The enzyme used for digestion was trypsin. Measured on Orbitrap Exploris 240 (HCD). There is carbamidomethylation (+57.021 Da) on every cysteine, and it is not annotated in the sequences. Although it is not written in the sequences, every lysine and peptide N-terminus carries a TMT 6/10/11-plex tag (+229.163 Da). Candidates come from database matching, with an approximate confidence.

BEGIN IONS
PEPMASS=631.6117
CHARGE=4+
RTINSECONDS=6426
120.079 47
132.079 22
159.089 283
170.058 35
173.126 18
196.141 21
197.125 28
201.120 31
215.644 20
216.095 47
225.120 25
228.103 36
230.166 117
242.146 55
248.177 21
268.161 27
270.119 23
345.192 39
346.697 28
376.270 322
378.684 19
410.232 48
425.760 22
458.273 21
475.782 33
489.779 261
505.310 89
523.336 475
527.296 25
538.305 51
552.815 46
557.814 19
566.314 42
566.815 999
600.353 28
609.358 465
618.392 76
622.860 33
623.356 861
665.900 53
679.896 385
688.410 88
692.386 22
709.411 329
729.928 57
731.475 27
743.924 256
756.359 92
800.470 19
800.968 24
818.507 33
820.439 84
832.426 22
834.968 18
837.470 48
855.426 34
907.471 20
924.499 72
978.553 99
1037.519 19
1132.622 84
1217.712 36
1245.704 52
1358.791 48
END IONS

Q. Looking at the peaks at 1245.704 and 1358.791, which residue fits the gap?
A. Difference 113.087, in line with leucine or isoleucine (L/I) (residue mass 113.084).

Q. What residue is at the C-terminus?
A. Lysine (K)

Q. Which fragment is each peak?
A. [(376.270, "y1 +K"), (523.336, "y2 +F"), (709.411, "y3 +W"), (837.470, "y4 +Q"), (924.499, "y5 +S"), (345.192, "b1 +D"), (978.553, "b4 +KFE"), (489.779, "b4++"), (538.305, "b5++ +P"), (1132.622, "b6 +G"), (566.815, "b6++"), (1245.704, "b7 +I"), (623.356, "b7++"), (1358.791, "b8 +L"), (679.896, "b8++"), (743.924, "b9++ +Q"), (800.470, "b10++ +L"), (692.386, "y3-NH3"), (346.697, "y3-NH3++"), (820.439, "y4-NH3"), (907.471, "y5-NH3"), (557.814, "b6-H2O++"), (1217.712, "a7"), (173.126, "int. LS-CO"), (201.120, "int. LS"), (216.095, "int. SQ"), (242.146, "int. LQ"), (268.161, "int. PGI"), (120.079, "F immonium"), (159.089, "W immonium"), (230.166, "cleaved tag"), (800.968, "b10++ isotope")]

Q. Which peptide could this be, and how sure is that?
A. DKFEPGILQLSQWFK [high, 99%]

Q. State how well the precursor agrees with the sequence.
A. Calculation gives m/z 631.6199, hence an error of -13.0 ppm.

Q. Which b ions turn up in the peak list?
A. b1, b4, b5, b6, b7, b8, b9 and b10.

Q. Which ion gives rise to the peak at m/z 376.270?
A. m/z 376.270 is identified as y1, representing the last residue (K), charge 1+.

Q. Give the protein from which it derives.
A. Prostaglandin reductase 2 (Ptgr2, Q8VDQ1), residues 294 to 308.